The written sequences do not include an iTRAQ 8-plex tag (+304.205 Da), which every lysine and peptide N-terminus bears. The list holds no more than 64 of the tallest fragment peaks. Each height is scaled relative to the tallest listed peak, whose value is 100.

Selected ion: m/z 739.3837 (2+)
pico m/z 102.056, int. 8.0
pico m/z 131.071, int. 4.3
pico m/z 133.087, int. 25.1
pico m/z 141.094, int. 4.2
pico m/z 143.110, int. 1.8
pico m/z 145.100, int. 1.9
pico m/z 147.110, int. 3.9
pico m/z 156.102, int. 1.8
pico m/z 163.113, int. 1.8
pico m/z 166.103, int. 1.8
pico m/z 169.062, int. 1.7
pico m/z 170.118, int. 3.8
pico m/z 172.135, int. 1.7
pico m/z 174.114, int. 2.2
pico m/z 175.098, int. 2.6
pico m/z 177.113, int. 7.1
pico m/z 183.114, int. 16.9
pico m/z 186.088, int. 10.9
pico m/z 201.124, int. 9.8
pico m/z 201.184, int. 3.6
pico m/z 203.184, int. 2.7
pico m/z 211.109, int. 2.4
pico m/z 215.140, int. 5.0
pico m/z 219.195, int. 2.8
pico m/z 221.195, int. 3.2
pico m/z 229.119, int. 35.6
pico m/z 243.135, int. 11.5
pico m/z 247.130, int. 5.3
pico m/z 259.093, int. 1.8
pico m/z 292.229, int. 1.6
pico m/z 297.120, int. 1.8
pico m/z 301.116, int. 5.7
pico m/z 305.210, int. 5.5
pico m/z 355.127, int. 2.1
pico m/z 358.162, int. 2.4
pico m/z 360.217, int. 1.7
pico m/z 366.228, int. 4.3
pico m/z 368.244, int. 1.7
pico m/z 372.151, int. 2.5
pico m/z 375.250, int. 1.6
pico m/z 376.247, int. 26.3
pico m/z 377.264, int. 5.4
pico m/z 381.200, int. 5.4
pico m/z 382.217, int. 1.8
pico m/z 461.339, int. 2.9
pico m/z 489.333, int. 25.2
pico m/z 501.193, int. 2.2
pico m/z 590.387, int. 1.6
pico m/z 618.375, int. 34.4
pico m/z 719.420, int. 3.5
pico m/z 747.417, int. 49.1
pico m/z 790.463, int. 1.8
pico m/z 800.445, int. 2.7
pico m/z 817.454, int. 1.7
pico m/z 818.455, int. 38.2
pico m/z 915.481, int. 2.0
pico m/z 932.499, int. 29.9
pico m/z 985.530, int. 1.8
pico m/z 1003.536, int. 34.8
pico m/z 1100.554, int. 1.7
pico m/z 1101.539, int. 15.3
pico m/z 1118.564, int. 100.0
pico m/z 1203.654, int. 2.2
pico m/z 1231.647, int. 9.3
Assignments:
mz,ion
1118.564,b8
747.417,b4
818.455,b5
229.119,y2-H2O
1003.536,b7
618.375,b3
932.499,b6
376.247,b1
489.333,b2
1101.539,b8-NH3
243.135,LE internal
186.088,AN internal
1231.647,b9
102.056,immonium E
301.116,NAD internal
305.210,tag ion
247.130,y2
215.140,LE-CO internal
719.420,a4
461.339,a2
800.445,b5-H2O
372.151,ANAD internal
358.162,DLE internal
1203.654,a9
915.481,b6-NH3
985.530,b7-H2O
259.093,EE internal
790.463,a5
1100.554,b8-H2O
360.217,y3
590.387,a3
ID: ALEEANADLEV
ID confidence: secure
Elemental formula: C56[13C]7H104N15[15N]O24
Precursor error: -5.8 ppm
Neutral mass: 1476.753 Da

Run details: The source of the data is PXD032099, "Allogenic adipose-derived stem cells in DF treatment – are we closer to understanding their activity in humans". Derived from Homo sapiens. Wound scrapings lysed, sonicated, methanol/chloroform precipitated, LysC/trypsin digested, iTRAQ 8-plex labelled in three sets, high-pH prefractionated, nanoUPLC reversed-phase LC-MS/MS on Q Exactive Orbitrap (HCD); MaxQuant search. Sample conditions: material: wound scraping; clinical group: neuropathic diabetic foot ulcer. Peptides were produced with trypsin as the protease. Tandem mass spectra were obtained on Q Exactive. Processing: isotope clusters collapsed and converted to charge 1; other peaks left as measured.